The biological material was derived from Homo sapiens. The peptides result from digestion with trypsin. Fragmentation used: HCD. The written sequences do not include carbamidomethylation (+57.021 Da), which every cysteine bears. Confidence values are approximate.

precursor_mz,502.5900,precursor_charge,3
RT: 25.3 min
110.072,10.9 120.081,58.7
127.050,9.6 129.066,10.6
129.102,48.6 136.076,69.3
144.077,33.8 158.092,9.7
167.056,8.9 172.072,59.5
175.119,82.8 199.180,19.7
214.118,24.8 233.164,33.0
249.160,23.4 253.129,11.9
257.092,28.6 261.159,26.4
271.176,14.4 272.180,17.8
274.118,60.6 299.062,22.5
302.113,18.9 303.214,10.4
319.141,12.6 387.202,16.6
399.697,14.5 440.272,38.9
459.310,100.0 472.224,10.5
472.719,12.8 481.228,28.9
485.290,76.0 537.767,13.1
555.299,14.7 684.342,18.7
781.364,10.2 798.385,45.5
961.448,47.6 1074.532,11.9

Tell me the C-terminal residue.
Arginine, R.

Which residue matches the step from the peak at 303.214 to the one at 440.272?
Observed difference: 137.058. Matching residue: histidine (H). Residue mass: 137.059.

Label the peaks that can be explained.
175.119 y1+; 303.214 y2+; 440.272 y3+; 555.299 y4+; 684.342 y5+; 798.385 y6+; 399.697 y6++; 961.448 y7+; 481.228 y7++; 1074.532 y8+; 537.767 y8++; 172.072 b1+; 319.141 b2+; 158.092 y1-NH3+; 781.364 y6-NH3+; 472.224 y7-H2O++; 472.719 y7-NH3++; 302.113 b2-NH3+; 144.077 a1+; 233.164 int(FL-CO); 261.159 int(FL); 110.072 immonium H; 120.081 immonium F; 136.076 immonium Y

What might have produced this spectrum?
[Carbamyl]-QFLIYNEDHKR
P(correct): 99%
Not ruled out: none found

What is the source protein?
Macrophage mannose receptor 1 (MRC1, P22897), residues 24 to 34.